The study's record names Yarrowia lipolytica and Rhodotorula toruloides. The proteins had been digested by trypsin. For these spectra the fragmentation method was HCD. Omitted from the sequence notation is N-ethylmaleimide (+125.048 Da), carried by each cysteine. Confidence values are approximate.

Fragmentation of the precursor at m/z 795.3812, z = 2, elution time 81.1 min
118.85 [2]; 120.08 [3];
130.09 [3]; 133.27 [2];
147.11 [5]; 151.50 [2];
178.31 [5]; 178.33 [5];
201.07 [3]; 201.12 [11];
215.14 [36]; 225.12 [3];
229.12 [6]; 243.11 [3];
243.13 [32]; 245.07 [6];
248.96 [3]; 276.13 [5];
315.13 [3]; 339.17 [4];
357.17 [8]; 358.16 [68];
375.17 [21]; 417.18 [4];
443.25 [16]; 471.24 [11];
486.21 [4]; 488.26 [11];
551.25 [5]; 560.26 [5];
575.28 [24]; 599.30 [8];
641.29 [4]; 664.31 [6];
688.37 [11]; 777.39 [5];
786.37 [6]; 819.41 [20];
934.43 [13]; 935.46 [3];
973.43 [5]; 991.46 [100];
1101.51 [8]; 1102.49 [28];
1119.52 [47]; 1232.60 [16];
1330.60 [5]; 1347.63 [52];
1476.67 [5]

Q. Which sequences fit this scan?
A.
* LEDLQGDMLSLCK: 0.99

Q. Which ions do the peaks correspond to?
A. 147.11 -> y1 | 375.17 -> y2 | 488.26 -> y3 | 575.28 -> y4 | 688.37 -> y5 | 819.41 -> y6 | 934.43 -> y7 | 991.46 -> y8 | 1119.52 -> y9 | 560.26 -> y9^2+ | 1232.60 -> y10 | 1347.63 -> y11 | 1476.67 -> y12 | 243.13 -> b2 | 358.16 -> b3 | 471.24 -> b4 | 599.30 -> b5 | 130.09 -> y1-NH3 | 1101.51 -> y9-H2O | 551.25 -> y9-H2O^2+ | 1330.60 -> y11-NH3 | 225.12 -> b2-H2O | 215.14 -> a2 | 443.25 -> a4 | 786.37 -> parent-H2O^2+ | 201.12 -> int LS | 229.12 -> int DL | 245.07 -> int ED | 357.17 -> int DLQ